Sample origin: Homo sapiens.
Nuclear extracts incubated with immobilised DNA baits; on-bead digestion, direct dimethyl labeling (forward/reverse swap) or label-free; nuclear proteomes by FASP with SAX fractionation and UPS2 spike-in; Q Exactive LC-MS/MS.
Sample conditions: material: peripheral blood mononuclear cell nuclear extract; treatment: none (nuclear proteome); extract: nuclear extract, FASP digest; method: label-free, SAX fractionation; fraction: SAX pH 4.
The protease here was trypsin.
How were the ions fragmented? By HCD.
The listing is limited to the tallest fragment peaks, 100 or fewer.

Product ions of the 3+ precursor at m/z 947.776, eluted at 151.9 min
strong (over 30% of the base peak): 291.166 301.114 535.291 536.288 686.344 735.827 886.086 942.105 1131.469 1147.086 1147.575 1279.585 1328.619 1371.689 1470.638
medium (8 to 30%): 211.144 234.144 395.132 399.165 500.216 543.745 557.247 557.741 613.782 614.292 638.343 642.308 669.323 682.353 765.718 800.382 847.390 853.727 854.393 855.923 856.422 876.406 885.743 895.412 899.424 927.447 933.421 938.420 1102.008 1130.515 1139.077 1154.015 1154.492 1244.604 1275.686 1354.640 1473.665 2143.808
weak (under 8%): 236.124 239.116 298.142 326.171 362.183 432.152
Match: WPDLQSHHELKPLEC[Carbamidomethyl]C[Carbamidomethyl]EFPFGSK (strong)
Mods: carbamidomethylation on C15 and carbamidomethylation on C16 | Theoretical neutral mass: 2840.3051 Da | Precursor neutral mass: 2840.306 Da | Residues the ladder does not order: L4-E9, L10-K11, P12-E14, C15-E17, P19-F20, S22-K23
Annotated peaks: [(234.144, "y2 +SK"), (291.166, "y3 +G"), (535.291, "y5 +PF"), (682.353, "y6 +F"), (1131.469, "y9 +C[Carbamidomethyl]C[Carbamidomethyl]E"), (1470.638, "y12 +PLE"), (735.827, "y12++"), (856.422, "y14++ +LK"), (1279.585, "y21++"), (885.743, "y22+++ +P"), (399.165, "b3 +WPD"), (1130.515, "b9"), (1371.689, "b11 +LK"), (686.344, "b11++"), (855.923, "b14++ +PLE"), (1154.015, "b18++"), (557.247, "b9-NH3++"), (613.782, "b10-NH3++"), (1354.640, "b11-NH3"), (927.447, "b15-NH3++"), (942.105, "precursor-NH3+++"), (211.144, "internal-PL"), (326.171, "internal-PDL"), (500.216, "internal-PLEC[Carbamidomethyl]")]